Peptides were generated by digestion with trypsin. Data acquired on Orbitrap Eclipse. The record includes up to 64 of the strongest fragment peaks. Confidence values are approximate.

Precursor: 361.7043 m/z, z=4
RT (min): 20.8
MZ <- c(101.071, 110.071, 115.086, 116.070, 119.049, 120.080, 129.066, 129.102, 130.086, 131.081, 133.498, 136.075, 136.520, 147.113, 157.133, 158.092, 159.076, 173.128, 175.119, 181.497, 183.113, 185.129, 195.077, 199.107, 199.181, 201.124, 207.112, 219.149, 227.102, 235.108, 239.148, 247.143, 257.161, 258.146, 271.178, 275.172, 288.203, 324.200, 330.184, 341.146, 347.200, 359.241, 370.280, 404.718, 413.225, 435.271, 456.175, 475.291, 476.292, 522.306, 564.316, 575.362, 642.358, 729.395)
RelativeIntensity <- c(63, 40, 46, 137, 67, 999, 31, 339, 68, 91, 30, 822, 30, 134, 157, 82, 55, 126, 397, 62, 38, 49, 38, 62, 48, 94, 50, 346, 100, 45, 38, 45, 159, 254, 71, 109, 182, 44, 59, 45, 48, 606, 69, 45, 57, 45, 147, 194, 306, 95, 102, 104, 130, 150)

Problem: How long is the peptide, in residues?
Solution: Peptide length = 12 residues.

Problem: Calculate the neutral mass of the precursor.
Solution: 1442.788 Da, found by subtracting 1.00728 from the m/z and multiplying the difference by 4.

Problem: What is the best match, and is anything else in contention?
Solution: KKIPENDPYALR
Match probability: 99%

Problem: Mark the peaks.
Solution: 136.075 (Imm-Y), 359.241 (y3), 175.119 (y1), 129.102 (b2^2), 288.203 (y2), 456.175 (int PEND), 522.306 (y4), 158.092 (y1-NH3), 271.178 (y2-NH3), 370.280 (b3), 413.225 (b7^2), 347.200 (b6-NH3^2), 404.718 (b7-NH3^2), 341.146 (int PEN)

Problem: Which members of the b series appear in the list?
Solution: b2, b3 and b7.

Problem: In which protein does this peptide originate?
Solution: Rhoptry neck protein 2 (RON2, B6KV60), residues 692 to 703.